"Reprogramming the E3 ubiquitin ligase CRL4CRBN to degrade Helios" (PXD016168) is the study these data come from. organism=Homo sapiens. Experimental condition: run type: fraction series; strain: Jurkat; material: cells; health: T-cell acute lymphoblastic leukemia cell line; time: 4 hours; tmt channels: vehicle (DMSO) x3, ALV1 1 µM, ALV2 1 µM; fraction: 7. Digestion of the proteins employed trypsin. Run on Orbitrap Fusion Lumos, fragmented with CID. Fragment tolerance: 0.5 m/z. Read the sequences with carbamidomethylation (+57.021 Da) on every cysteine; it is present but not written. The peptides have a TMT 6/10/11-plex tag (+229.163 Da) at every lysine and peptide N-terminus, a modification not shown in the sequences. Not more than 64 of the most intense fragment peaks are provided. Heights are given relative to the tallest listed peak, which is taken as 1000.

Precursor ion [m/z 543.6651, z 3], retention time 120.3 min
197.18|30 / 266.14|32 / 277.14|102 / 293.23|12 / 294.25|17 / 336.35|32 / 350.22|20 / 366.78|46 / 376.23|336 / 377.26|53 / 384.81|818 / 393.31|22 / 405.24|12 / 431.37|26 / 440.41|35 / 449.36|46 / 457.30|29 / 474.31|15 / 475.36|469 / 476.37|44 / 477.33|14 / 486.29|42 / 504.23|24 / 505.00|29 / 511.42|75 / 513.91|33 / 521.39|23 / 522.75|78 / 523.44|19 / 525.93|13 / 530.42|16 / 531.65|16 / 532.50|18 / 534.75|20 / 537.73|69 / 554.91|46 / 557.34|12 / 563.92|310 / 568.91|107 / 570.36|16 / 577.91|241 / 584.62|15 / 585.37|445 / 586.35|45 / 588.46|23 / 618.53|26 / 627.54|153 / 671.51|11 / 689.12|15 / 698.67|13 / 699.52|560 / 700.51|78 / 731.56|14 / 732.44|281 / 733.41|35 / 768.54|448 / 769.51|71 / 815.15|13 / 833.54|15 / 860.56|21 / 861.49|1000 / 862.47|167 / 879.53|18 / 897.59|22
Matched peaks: y1 +K (376.23), y2 +V (475.36), y3 +I (588.46), y4++ +T(-h2o) (336.35), y5 +P (768.54), y5++ (384.81), y6 +E (897.59), y6++ (449.36), y7++ +F (522.75), b3 +QAG (486.29), b4 +V (585.37), b5 +F (732.44), b5++ (366.78), b6 +E (861.49), b6++ (431.37), b8++ +PT(-h2o) (521.39), b9++ +I (577.91), y2-H2O (457.30), b9-H2O++ (568.91), b10++ or y10-H2O++ (627.54), y1 isotope (377.26), y2 isotope (476.37), b4 isotope (586.35), b5 isotope (733.41), y5 isotope (769.51), b6 isotope (862.47)
Matches:
- QAGVFEPT(-h2o)IVK (90%)
Molecular formula: C71[13C]8H127N15[15N]2O19 | Calculated mass: 1627.9703 Da | Precursor mass error: +1.9 ppm | Explained intensity: 74% | Bonds covered: 8 of 10 | Measured neutral mass: 1627.973 Da